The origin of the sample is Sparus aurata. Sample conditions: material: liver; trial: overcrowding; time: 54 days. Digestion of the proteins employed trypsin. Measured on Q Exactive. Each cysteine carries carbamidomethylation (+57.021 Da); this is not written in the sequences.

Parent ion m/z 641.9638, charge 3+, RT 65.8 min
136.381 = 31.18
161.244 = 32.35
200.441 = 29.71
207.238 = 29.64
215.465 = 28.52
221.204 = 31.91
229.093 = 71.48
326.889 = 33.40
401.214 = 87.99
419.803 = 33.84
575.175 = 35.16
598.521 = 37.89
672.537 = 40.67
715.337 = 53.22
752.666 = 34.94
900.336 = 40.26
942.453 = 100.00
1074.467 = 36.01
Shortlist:
  GM[+15.9949]EPADPDAPVLAAGDPER, possible
Observed mass: 1922.870 Da
Identified fragments:
401.214  y3
715.337  y7
900.336  b9